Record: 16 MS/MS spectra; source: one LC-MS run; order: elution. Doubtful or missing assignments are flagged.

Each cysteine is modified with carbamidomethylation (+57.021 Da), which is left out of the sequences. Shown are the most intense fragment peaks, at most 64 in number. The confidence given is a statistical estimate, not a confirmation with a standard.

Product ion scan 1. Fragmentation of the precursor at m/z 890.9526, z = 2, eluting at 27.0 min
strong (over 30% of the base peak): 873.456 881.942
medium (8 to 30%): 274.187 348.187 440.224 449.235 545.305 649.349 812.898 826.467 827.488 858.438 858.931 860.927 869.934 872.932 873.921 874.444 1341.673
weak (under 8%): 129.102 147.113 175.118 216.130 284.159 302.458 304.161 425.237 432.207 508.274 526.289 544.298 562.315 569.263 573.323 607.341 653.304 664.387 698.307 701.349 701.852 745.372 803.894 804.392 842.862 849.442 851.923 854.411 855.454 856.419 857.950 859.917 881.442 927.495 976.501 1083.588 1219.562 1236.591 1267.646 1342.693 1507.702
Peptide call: PRADEERPGLDAAEVR [fairly high]
Elemental formula: C73H121N25O27
Bonds covered: 7 of 15
Measured neutral mass: 1779.891 Da
Fragment matches: y(1) = 175.118 | y(2) = 274.187 | y(5) = 545.305 | y(9) = 927.495 | y(10) = 1083.588 | y(12) = 1341.673 | b(4) = 440.224 | b(5) = 569.263 | b(6) = 698.307 | b(7) = 854.411 | b(11) = 1236.591 | b(14) = 1507.702 | b(15) 2+ = 803.894 | b(11)-NH3 = 1219.562 | p-H2O 2+ = 881.942 | b(15) 2+ iso1 = 804.392

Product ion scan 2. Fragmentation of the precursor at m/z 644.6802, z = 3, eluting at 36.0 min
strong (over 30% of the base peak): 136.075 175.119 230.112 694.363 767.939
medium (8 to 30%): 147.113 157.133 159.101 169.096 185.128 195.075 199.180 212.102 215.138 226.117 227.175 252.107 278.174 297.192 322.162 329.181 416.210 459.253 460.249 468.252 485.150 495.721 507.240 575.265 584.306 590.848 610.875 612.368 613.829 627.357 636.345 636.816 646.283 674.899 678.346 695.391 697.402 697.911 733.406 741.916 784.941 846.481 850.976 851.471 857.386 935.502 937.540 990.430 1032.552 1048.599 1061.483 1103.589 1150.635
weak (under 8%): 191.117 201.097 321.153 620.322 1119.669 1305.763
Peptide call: TQVSPAKPKPTIQW(diox)YR [very low]
Measured neutral mass: 1931.019 Da
Fragment matches: y(1) = 175.119 | b(2) = 230.112 | b(3) = 329.181 | b(4) = 416.210 | b(6) = 584.306 | b(9) = 937.540 | y(2)-NH3 = 321.153 | b(2)-H2O = 212.102 | PAK internal = 297.192 | Y immonium = 136.075

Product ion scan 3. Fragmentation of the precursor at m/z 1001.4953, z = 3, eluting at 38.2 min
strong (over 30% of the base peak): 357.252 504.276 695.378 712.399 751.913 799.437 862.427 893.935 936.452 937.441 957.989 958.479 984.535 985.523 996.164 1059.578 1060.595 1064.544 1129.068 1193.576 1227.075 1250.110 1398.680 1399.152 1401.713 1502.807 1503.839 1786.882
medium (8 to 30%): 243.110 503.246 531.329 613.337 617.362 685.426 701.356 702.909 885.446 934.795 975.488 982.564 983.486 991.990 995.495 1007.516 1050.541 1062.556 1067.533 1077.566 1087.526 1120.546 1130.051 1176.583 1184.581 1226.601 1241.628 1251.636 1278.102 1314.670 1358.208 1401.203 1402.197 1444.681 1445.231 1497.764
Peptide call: ISSSQLEENVKPSNSPNQSLSEDREVK isolated at M+1 [high]
Elemental formula: C123H205N37O50
Bonds covered: 13 of 26
Measured neutral mass: 3001.464 Da (M+1 peak)
Fragment matches: y(4) = 531.329 | y(7) = 862.427 | y(9) = 1062.556 | y(12) = 1401.713 | y(12) 2+ = 701.356 | y(16) = 1786.882 | y(16) 2+ = 893.935 | y(17) 2+ = 957.989 | y(18) 2+ = 1007.516 | y(19) 2+ = 1064.544 | y(20) 2+ = 1129.068 | y(21) 2+ = 1193.576 | y(22) 2+ = 1250.110 | y(25) 2+ = 1401.203 | y(26) 2+ = 1444.681 | b(5) = 503.246 | b(10) = 1087.526 | y(8)-NH3 = 958.479 | y(20)-NH3 2+ = 1120.546 | y(21)-H2O 2+ = 1184.581 | y(22)-NH3 2+ = 1241.628 | b(23)-H2O 2+ = 1227.075 | p-NH3 3+ = 995.495

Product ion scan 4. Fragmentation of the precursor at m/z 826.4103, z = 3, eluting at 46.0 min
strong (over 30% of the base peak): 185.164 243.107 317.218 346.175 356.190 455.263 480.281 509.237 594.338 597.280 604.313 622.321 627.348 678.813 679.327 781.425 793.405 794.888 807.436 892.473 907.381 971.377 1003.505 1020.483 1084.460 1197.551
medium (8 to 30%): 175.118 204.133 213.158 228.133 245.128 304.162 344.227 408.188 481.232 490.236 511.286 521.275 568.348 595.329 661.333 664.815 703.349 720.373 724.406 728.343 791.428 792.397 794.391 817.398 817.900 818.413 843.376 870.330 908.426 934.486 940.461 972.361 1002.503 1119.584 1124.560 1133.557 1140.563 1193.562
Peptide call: IEYHVEHAVDYVQTATQDTKK isolated at M+2 [fairly high]
Elemental formula: C109H167N29O37
Bonds covered: 7 of 20
Measured neutral mass: 2476.209 Da (M+2 peak)
Fragment matches: y(7) = 791.428 | y(8) = 892.473 | y(10) = 1119.584 | b(7) = 908.426 | b(8) 2+ = 490.236 | b(10) = 1193.562 | b(10) 2+ = 597.280 | b(11) 2+ = 678.813 | b(12) 2+ = 728.343 | y(6)-NH3 = 703.349 | y(9)-H2O = 1002.503 | y(9)-NH3 = 1003.505 | b(8)-H2O 2+ = 481.232

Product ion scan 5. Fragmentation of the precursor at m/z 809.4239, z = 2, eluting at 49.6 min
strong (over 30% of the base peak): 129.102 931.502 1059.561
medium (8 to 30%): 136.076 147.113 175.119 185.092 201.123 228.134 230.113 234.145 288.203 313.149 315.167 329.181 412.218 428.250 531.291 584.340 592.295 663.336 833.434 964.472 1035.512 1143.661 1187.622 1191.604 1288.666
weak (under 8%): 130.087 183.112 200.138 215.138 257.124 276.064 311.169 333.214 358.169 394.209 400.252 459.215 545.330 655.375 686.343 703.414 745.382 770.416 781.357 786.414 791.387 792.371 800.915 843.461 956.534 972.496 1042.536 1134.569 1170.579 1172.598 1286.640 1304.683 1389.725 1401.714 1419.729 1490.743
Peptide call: GAVTTQQPMSQSLLR isolated at M+1 [high]
Elemental formula: C67H117N21O23S
Bonds covered: 8 of 14
Measured neutral mass: 1616.833 Da (M+1 peak)
Fragment matches: y(1) = 175.119 | y(2) = 288.203 | y(6) = 703.414 | y(8) = 931.502 | y(9) = 1059.561 | y(10) = 1187.622 | y(11) = 1288.666 | y(12) = 1389.725 | b(3) = 228.134 | b(4) = 329.181 | b(7) = 686.343 | y(9)-NH3 = 1042.536 | y(10)-NH3 = 1170.579 | b(4)-H2O = 311.169 | b(5)-H2O = 412.218 | a(3) = 200.138 | TQQ internal = 358.169

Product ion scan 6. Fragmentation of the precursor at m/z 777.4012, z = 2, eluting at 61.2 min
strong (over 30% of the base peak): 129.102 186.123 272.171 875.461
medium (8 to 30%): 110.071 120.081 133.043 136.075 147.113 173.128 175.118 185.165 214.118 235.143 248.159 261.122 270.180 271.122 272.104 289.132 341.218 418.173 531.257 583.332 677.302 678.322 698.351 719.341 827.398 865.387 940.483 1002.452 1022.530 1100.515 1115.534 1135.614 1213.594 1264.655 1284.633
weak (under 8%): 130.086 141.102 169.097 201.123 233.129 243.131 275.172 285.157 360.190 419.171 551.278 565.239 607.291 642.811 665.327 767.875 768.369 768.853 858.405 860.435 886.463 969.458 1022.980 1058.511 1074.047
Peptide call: CKEIFPINFEGAK isolated at M+1 [high]
Elemental formula: C71H109N17O20S
Bonds covered: 8 of 12
Measured neutral mass: 1552.788 Da (M+1 peak)
Fragment matches: y(1) = 147.113 | y(3) = 275.172 | y(5) = 551.278 | y(6) = 665.327 | y(8) = 875.461 | y(9) = 1022.530 | y(10) = 1135.614 | y(11) = 1264.655 | b(2) = 289.132 | b(3) = 418.173 | b(4) = 531.257 | b(5) = 678.322 | y(1)-H2O = 129.102 | y(1)-NH3 = 130.086 | y(2)-NH3 = 201.123 | b(2)-H2O = 271.122 | b(2)-NH3 = 272.104 | a(1) = 133.043 | p-H2O 2+ = 767.875 | p-NH3 2+ = 768.369 | F immonium = 120.081

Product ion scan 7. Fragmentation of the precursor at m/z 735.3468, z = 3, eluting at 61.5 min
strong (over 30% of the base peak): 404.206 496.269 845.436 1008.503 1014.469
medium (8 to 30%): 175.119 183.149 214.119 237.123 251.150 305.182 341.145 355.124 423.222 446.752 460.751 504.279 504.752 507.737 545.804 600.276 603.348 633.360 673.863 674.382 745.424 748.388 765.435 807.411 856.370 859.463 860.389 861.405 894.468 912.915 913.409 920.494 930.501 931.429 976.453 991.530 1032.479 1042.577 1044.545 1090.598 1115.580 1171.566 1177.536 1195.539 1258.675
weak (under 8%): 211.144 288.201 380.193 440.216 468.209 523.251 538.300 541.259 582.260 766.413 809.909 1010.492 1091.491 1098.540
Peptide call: IHFDSPYATYYPDQTVTGK isolated at M+1 [high]
Elemental formula: C102H143N23O32
Bonds covered: 10 of 18
Measured neutral mass: 2203.019 Da (M+1 peak)
Fragment matches: y(3) = 305.182 | y(6) = 633.360 | y(7) = 748.388 | y(8) = 845.436 | y(8) 2+ = 423.222 | y(9) = 1008.503 | y(9) 2+ = 504.752 | y(10) = 1171.566 | b(2) = 251.150 | b(5) = 600.276 | b(7) = 860.389 | b(8) = 931.429 | b(9) = 1032.479 | b(10) = 1195.539 | b(5)-H2O = 582.260 | b(8)-H2O = 913.409 | b(9)-H2O = 1014.469 | b(9)-H2O 2+ = 507.737 | b(10)-H2O = 1177.536 | PDQ internal = 341.145 | PDQTV internal = 541.259

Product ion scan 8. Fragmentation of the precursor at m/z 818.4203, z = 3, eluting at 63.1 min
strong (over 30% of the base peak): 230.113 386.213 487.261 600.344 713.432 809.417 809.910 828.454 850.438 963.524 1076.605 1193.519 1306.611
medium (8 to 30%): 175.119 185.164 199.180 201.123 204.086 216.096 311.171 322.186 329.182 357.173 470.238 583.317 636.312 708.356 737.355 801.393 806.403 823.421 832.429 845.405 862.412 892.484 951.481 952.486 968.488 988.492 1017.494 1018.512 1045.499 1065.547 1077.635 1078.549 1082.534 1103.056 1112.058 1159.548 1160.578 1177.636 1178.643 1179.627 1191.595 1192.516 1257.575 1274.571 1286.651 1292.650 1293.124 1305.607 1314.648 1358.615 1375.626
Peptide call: AAQVEHTILITDNGCDILTRPN isolated at M+2 [high]
Elemental formula: C103H171N31O36S
Bonds covered: 15 of 21
Measured neutral mass: 2452.239 Da (M+2 peak)
Fragment matches: y(2) = 230.113 | y(3) = 386.213 | y(4) = 487.261 | y(5) = 600.344 | y(6) = 713.432 | y(7) = 828.454 | y(8) = 988.492 | y(9) = 1045.499 | y(10) = 1159.548 | y(11) = 1274.571 | y(12) = 1375.626 | y(14) 2+ = 801.393 | b(6) = 636.312 | b(7) = 737.355 | b(8) = 850.438 | b(9) = 963.524 | b(10) = 1076.605 | y(4)-NH3 = 470.238 | y(5)-NH3 = 583.317 | y(17)-NH3 2+ = 968.488 | y(19)-NH3 2+ = 1082.534 | b(8)-H2O = 832.429 | b(20)-NH3 2+ = 1103.056 | QVE internal = 357.173

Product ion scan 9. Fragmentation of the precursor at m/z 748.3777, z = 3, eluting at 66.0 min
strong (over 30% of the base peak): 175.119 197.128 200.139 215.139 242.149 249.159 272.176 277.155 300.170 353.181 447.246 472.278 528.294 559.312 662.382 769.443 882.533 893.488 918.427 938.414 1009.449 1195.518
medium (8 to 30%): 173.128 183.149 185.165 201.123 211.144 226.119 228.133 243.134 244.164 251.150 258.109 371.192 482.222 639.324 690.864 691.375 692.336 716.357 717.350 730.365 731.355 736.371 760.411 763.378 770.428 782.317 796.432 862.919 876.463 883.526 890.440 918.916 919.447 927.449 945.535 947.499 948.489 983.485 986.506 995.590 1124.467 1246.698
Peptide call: YIIQNNLGGCHNWISPIDK isolated at M+1 [medium]
Measured neutral mass: 2242.111 Da (M+1 peak)
Fragment matches: y(4) = 472.278 | y(5) = 559.312 | y(12) 2+ = 692.336 | y(15) 2+ = 862.919 | y(17) 2+ = 983.485 | b(2) = 277.155 | y(16)-NH3 2+ = 918.427 | a(2) = 249.159

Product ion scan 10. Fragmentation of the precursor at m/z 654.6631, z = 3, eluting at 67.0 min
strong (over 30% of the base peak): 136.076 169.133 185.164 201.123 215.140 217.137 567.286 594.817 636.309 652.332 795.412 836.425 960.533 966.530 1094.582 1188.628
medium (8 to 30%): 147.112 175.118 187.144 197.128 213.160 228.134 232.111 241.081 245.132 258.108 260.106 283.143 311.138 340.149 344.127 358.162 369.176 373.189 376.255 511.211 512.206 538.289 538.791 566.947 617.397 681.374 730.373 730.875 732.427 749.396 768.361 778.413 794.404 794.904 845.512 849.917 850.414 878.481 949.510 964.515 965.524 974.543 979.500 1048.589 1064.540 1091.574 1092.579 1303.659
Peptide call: LMQEGVDPMDLDQLTKK isolated at M+1 [high]
Elemental formula: C83H141N21O29S2
Bonds covered: 12 of 16
Measured neutral mass: 1960.967 Da (M+1 peak)
Fragment matches: y(1) = 147.112 | y(3) = 376.255 | y(5) = 617.397 | y(6) = 732.427 | y(7) = 845.512 | y(8) = 960.533 | y(9) = 1091.574 | y(10) = 1188.628 | y(10) 2+ = 594.817 | y(11) = 1303.659 | y(11) 2+ = 652.332 | y(13) 2+ = 730.373 | y(14) 2+ = 794.904 | b(2) = 245.132 | b(3) = 373.189 | y(15)-H2O 2+ = 849.917 | y(15)-NH3 2+ = 850.414 | a(2) = 217.137 | DPM internal = 344.127 | GVDP internal = 369.176 | y(13) 2+ iso1 = 730.875 | y(14) 2+ iso1 = 795.412 | y(9) iso1 = 1092.579

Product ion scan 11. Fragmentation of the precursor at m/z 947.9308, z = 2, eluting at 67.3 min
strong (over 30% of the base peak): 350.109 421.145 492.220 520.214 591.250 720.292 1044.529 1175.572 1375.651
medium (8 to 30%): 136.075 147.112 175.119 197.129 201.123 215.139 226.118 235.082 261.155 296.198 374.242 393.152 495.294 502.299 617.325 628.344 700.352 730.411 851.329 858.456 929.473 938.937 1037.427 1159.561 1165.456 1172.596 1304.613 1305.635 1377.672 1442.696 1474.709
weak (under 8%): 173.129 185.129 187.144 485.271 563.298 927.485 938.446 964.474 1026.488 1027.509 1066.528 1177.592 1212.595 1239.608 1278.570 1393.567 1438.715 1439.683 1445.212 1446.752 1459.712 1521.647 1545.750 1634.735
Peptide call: HN(-nh3)DAVAEMGEQIDQLNK [medium]
Measured neutral mass: 1893.847 Da
Fragment matches: y(1) = 147.112 | y(2) = 261.155 | y(3) = 374.242 | y(4) = 502.299 | y(5) = 617.325 | y(6) = 730.411 | y(9) = 1044.529 | y(10) = 1175.572 | y(11) = 1304.613 | y(12) = 1375.651 | y(13) = 1474.709 | y(14) = 1545.750 | b(2) = 235.082 | b(3) = 350.109 | b(4) = 421.145 | b(5) = 520.214 | b(6) = 591.250 | b(7) = 720.292 | b(8) = 851.329 | b(11) = 1165.456 | b(13) = 1393.567 | y(4)-NH3 = 485.271 | y(9)-NH3 = 1027.509 | a(4) = 393.152 | a(5) = 492.220

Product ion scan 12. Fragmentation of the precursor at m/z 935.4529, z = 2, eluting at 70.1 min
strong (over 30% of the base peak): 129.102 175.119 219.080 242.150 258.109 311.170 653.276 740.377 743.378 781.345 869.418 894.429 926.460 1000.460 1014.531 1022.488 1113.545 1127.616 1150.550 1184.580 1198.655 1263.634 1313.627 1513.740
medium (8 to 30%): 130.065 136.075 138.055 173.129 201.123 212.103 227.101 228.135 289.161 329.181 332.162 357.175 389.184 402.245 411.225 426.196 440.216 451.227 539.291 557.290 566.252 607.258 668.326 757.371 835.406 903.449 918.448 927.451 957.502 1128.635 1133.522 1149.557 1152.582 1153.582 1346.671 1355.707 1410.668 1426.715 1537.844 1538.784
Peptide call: EAGVSLEALMESNHLNR [high]
Elemental formula: C77H128N24O28S
Bonds covered: 12 of 16
Measured neutral mass: 1868.891 Da
Fragment matches: y(1) = 175.119 | y(2) = 289.161 | y(3) = 402.245 | y(6) = 740.377 | y(7) = 869.418 | y(8) = 1000.460 | y(9) = 1113.545 | y(10) = 1184.580 | y(11) = 1313.627 | y(12) = 1426.715 | y(13) = 1513.740 | b(3) = 258.109 | b(4) = 357.175 | b(6) = 557.290 | b(8) = 757.371 | b(5)-H2O = 426.196 | b(7)-H2O = 668.326 | a(4) = 329.181 | p-H2O 2+ = 926.460 | AGV internal = 228.135

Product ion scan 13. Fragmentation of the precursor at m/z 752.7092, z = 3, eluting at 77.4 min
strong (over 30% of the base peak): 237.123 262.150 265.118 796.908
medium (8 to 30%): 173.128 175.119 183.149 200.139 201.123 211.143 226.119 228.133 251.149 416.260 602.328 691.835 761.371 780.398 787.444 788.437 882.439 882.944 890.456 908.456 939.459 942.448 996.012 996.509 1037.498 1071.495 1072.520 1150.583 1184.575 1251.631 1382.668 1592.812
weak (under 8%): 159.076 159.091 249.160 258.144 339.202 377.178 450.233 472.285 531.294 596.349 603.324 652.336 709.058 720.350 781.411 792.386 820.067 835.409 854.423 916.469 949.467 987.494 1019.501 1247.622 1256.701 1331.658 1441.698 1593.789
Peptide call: TYLNGNPIMTIEQGAFKDSR isolated at M+1 [fairly high]
Elemental formula: C98H155N27O32S
Bonds covered: 14 of 19
Measured neutral mass: 2255.106 Da (M+1 peak)
Fragment matches: y(1) = 175.119 | y(2) = 262.150 | y(3) = 377.178 | y(5) = 652.336 | y(7) = 780.398 | y(8) = 908.456 | y(9) = 1037.498 | y(10) = 1150.583 | y(11) = 1251.631 | y(12) = 1382.668 | y(12) 2+ = 691.835 | y(14) = 1592.812 | y(14) 2+ = 796.908 | y(16) 2+ = 882.439 | y(17) 2+ = 939.459 | b(2) = 265.118 | y(18)-NH3 2+ = 987.494 | a(2) = 237.123 | PI-CO internal = 183.149 | LN-CO internal = 200.139 | PI internal = 211.143 | LN internal = 228.133 | y(16) 2+ iso1 = 882.944

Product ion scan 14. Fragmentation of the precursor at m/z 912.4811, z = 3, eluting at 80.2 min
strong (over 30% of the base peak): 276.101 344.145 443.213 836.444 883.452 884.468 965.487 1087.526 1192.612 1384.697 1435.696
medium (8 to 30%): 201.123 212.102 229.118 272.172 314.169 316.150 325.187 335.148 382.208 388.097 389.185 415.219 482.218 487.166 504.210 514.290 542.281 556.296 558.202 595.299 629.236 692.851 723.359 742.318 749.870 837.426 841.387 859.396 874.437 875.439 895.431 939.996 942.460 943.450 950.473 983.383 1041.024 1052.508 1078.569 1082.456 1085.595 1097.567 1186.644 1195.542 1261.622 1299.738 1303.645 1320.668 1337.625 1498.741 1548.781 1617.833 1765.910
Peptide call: VEDVVLSDIPGINPSIHLQNGESFR [fairly high]
Elemental formula: C120H191N33O40
Bonds covered: 11 of 24
Measured neutral mass: 2734.421 Da
Fragment matches: y(8) = 950.473 | y(9) = 1087.526 | y(12) = 1384.697 | y(12) 2+ = 692.851 | y(13) = 1498.741 | y(13) 2+ = 749.870 | y(16) = 1765.910 | y(16) 2+ = 883.452 | y(17) 2+ = 939.996 | y(19) 2+ = 1041.024 | y(20) 2+ = 1097.567 | b(2) = 229.118 | b(3) = 344.145 | b(4) = 443.213 | b(5) = 542.281 | b(17)-H2O 2+ = 884.468 | a(2) = 201.123 | a(3) = 316.150 | a(4) = 415.219 | a(5) = 514.290 | DVV internal = 314.169 | INP internal = 325.187 | PGIN internal = 382.208

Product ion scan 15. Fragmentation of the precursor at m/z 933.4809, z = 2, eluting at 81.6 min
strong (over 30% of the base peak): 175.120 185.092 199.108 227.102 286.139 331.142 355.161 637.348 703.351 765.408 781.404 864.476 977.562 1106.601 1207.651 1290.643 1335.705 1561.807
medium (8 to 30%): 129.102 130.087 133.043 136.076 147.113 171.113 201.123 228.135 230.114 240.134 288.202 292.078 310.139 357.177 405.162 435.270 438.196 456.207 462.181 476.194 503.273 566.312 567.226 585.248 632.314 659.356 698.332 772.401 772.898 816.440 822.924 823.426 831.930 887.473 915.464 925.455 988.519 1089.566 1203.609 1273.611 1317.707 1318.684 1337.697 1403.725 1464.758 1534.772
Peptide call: TTTPEQTEIVQAMFLR isolated at M+1 [high]
Elemental formula: C81H133N21O27S
Bonds covered: 14 of 15
Measured neutral mass: 1864.947 Da (M+1 peak)
Fragment matches: y(1) = 175.120 | y(2) = 288.202 | y(3) = 435.270 | y(4) = 566.312 | y(5) = 637.348 | y(6) = 765.408 | y(7) = 864.476 | y(8) = 977.562 | y(9) = 1106.601 | y(10) = 1207.651 | y(11) = 1335.705 | y(12) = 1464.758 | y(13) = 1561.807 | y(13) 2+ = 781.404 | y(14) 2+ = 831.930 | y(9)-NH3 = 1089.566 | y(11)-H2O = 1317.707 | y(11)-NH3 = 1318.684 | y(11)-H2O 2+ = 659.356 | y(13)-H2O 2+ = 772.401 | y(13)-NH3 2+ = 772.898 | y(14)-H2O 2+ = 822.924 | y(14)-NH3 2+ = 823.426 | b(2)-H2O = 185.092 | b(3)-H2O = 286.139 | TP-CO internal = 171.113 | TP internal = 199.108 | PE internal = 227.102 | VQ internal = 228.135 | QT internal = 230.114 | QAM internal = 331.142 | PEQ internal = 355.161 | TPEQ internal = 456.207 | PEQTE internal = 585.248 | PEQTEI internal = 698.332

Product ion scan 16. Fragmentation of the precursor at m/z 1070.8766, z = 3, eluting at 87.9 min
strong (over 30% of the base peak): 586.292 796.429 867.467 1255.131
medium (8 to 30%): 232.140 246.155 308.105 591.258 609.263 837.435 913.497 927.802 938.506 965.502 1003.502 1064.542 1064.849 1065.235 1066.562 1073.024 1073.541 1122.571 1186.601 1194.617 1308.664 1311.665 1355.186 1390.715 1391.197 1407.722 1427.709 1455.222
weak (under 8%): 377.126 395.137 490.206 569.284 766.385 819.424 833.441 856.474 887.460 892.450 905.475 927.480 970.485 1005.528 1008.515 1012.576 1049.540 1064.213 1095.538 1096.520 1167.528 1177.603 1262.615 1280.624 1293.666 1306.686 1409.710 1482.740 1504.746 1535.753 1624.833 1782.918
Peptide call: SLVEASLHQVEIEIESVRVQLEEESEAR isolated at M+2 [high]
Elemental formula: C136H226N38O51
Bonds covered: 14 of 27
Measured neutral mass: 3209.608 Da (M+2 peak)
Fragment matches: y(2) = 246.155 | y(13) 2+ = 766.385 | y(15) 2+ = 887.460 | y(17) 2+ = 1008.515 | y(18) 2+ = 1073.024 | y(19) 2+ = 1122.571 | y(20) 2+ = 1186.601 | y(21) 2+ = 1255.131 | y(22) 2+ = 1311.665 | y(23) 2+ = 1355.186 | y(24) 2+ = 1390.715 | y(25) 2+ = 1455.222 | y(25) 3+ = 970.485 | y(26) 2+ = 1504.746 | y(26) 3+ = 1003.502 | b(8) = 837.435 | b(9) = 965.502 | b(12) = 1306.686 | y(10)-H2O 2+ = 586.292 | y(12)-NH3 = 1427.709 | y(20)-H2O 2+ = 1177.603 | b(6)-H2O = 569.284 | b(8)-H2O = 819.424 | p-H2O 3+ = 1064.213 | p-NH3 3+ = 1064.542
Apparently also in the isolation window: FCSLTPSTTTALFFEVVNQQAAPIPQEGR/3 at m/z 1070.54, with y(2) = 232.140 | b(2) = 308.105 | b(3) = 395.137 | y(7) = 796.429 | y(8) = 867.467 | y(9) = 938.506 | y(10) = 1066.562 | b(11) = 1167.528 | y(11) = 1194.617 | y(12) = 1308.664 | y(13) = 1407.722 | y(16) = 1782.918

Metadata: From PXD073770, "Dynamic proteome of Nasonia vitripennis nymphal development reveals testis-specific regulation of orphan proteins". The sample comes from Nasonia vitripennis. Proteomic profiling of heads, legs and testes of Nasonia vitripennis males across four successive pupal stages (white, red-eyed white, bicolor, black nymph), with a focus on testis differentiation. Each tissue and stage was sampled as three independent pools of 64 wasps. The protein sample was treated with trypsin for digestion. The spectra were recorded on Q Exactive HF.